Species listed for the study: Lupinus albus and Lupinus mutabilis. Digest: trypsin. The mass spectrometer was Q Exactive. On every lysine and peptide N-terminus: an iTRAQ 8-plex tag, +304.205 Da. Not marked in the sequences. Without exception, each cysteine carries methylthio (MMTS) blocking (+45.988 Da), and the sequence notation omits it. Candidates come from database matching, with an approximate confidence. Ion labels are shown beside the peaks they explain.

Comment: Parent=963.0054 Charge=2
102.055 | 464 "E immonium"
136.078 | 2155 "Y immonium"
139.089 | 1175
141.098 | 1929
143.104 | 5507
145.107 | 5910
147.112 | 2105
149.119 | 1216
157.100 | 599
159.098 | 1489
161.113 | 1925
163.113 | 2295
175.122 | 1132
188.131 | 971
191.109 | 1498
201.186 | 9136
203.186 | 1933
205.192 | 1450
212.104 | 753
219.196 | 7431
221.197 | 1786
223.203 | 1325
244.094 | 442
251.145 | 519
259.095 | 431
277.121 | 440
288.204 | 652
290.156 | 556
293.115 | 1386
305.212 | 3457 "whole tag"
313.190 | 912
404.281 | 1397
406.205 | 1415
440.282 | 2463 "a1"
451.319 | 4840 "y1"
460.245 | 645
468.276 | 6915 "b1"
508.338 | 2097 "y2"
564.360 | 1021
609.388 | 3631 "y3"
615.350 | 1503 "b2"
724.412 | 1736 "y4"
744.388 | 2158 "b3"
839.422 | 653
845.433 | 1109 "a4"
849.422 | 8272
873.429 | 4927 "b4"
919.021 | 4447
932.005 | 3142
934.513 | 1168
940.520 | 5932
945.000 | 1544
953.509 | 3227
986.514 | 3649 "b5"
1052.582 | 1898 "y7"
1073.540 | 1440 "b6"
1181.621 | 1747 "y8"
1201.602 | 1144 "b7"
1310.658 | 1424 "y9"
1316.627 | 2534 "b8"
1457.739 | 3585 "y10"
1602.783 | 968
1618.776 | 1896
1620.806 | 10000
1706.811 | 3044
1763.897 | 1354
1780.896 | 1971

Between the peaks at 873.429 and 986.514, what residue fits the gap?
The peaks are 113.085 apart, matching leucine or isoleucine (L/I) with residue mass 113.084.

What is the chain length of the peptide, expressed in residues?
Peptide length = 11 residues.

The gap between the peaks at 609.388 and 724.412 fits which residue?
The difference is 115.024, which corresponds to aspartate (D), residue mass 115.027.

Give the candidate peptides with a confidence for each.
YFEEISQDTGK
Probability: 99%

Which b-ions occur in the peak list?
b1, b2, b3, b4, b5, b6, b7 and b8.